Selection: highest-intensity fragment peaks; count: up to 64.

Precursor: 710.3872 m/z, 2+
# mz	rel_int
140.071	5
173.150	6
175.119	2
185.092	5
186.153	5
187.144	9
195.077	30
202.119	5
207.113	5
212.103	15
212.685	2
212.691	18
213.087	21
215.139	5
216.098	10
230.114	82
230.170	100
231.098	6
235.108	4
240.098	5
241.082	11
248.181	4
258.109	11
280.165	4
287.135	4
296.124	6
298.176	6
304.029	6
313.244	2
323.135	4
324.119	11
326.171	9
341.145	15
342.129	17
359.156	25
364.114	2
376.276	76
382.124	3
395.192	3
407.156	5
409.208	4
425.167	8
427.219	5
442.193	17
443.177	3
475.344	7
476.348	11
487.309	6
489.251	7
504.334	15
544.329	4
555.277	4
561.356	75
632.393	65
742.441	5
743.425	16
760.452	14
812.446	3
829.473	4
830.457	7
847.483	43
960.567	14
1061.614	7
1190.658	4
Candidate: TQETLSQAGQK(+229.16) (99%)
PTMs: a TMT 6/10/11-plex tag on K11 | Molecular formula: C56[13C]4H103N16[15N]O22 | Mass error: +2.1 ppm | Matched intensity: 77% | Bond coverage: 9 of 10 | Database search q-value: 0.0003 | From protein: Tumor protein D54 (Tpd52l2, Q9CYZ2) | Residues: 129-139 | Neutral mass: 1418.760 Da
Fragment ions: 230.170: cleaved tag | 230.114: b2 | 376.276: y1 | 561.356: y3 | 632.393: y4 | 847.483: y6 | 359.156: b3 | 213.087: b2-NH3 | 442.193: b4-H2O | 342.129: b3-NH3 | 743.425: y5-NH3 | 504.334: y2 | 212.103: b2-H2O | 341.145: b3-H2O | 960.567: y7 | 760.452: y5 | 258.109: internal QE | 216.098: internal SQ | 187.144: internal TL-CO | 1061.614: y8 | 830.457: y6-NH3 | 487.309: y2-NH3 | 231.098: internal ET | 215.139: internal TL | 202.119: a2 | 240.098: internal QE-H2O | 287.135: internal SQA | 555.277: b5-H2O | 1190.658: y9 | 829.473: y6-H2O | 544.329: y3-NH3 | 443.177: b4-NH3

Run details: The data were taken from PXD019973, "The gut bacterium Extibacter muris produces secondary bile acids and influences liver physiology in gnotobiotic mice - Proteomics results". Material from Mus musculus was analysed. Mice were colonized from birth with the minimal microbiota Oligo-MM with or without Extibacter muris and fed a low-fat or high-fat diet for eight weeks. Liver proteomes were measured by TMT-labelled untargeted proteomics to assess the effect of E. muris colonization. Liver lysed in urea/CHAPS buffer, desalted, TMT-10-plex labelled; nano-UPLC (C18, 150 min gradient) on Q Exactive HF; search against mouse UniProt in ProteomeDiscoverer 2.2. Sample details: material: liver. Digestion of the proteins employed trypsin. The spectra were recorded on Q Exactive HF.